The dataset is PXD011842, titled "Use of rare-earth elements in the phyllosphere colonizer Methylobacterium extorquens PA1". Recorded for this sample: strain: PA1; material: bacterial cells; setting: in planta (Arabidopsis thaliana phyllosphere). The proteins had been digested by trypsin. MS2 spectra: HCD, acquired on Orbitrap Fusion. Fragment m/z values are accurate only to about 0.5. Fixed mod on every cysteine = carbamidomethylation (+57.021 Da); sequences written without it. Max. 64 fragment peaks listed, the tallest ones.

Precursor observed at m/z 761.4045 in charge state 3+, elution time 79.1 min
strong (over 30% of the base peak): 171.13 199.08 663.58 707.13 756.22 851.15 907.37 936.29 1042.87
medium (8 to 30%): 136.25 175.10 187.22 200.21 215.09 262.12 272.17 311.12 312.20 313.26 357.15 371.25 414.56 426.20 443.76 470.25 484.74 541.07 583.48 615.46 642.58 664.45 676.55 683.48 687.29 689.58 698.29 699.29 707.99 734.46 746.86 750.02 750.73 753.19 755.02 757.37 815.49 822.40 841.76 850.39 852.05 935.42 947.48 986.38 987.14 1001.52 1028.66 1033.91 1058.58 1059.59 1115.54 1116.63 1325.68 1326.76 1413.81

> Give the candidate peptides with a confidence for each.
VVITGLGMVSPLGGSVEHTWSR
Probability correct: 99%

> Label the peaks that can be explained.
a2 171.13
y1 175.10
b2 199.08
y2 262.12
b3 312.20
b5 470.25
b6 583.48
y12(2+) 663.58
y13(2+) 707.13
b16(2+) 734.46
y14(2+) 756.22
y6 815.49
y15(2+) 822.40
y16(2+) 850.39
y17(2+) 907.37
y18(2+) 935.42
y19(2+) 986.38
y8 1001.52
y20(2+) 1042.87
y9 1058.58
y10 1115.54
y10+i 1116.63
y12 1325.68
y12+i 1326.76

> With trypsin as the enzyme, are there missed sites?
No.

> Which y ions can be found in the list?
y1, y2, y6, y8, y9, y10, y12, y13, y14, y15, y16, y17, y18, y19 and y20.

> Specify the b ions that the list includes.
b2, b3, b5, b6 and b16.